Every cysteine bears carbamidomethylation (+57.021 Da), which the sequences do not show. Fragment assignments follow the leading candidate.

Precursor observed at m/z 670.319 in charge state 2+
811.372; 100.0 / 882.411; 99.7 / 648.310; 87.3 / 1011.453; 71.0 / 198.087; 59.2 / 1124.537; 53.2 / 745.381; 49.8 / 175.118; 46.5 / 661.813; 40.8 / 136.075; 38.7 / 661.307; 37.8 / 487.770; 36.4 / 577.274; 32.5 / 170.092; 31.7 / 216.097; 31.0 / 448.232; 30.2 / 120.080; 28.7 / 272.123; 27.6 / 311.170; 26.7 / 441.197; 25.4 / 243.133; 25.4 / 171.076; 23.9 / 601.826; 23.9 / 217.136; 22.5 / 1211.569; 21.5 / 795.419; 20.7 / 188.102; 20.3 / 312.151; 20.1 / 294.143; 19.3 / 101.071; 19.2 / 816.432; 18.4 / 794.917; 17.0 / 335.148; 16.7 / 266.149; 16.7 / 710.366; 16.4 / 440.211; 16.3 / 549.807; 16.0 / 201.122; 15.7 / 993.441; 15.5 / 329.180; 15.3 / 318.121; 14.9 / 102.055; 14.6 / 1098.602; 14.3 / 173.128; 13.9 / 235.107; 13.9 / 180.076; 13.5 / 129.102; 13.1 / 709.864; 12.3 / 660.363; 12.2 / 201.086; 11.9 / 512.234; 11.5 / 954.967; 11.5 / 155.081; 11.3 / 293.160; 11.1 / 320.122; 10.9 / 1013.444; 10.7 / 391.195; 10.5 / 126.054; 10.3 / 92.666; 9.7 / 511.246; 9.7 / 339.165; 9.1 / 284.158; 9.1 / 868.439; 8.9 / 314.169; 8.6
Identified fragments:
a1 101.071
imm. E 102.055
imm. Y 136.075
internal-SL-CO 173.128
y1 175.118
a2 188.102
b2-H2O 198.087
internal-EA 201.086
internal-SL 201.122
b2 216.097
internal-AY 235.107
internal-LE 243.133
b3-H2O 311.170
b3-NH3 312.151
internal-LEA 314.169
y2-NH3 318.121
b3 329.180
y2 335.148
b4-H2O 440.211
b4-NH3 441.197
y3 448.232
b5-H2O 511.246
b5-NH3 512.234
y4 577.274
y5 648.310
prec-H2O++ 661.307
prec-H2O++ 13C 661.813
y6 811.372
y7 882.411
y8-H2O 993.441
y8 1011.453
y9 1124.537
y10 1211.569
ID: QSLEAYAELCR [near certain, 99%]
Theoretical neutral mass: 1338.6238 Da; Share of listed intensity explained: 66%; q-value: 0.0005; Protein: Mucin-5B (MUC5B, Q9HC84); Residues: 5329-5339; Measured neutral mass: 1338.623 Da; Cleavage: one end was not made by the enzyme

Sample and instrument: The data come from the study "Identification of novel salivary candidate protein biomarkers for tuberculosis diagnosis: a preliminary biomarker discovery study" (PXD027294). Sample species: Homo sapiens. Conditions of this sample: material: saliva. Peptides were produced with trypsin as the protease. Spectra were acquired by HCD fragmentation; the instrument was Q Exactive.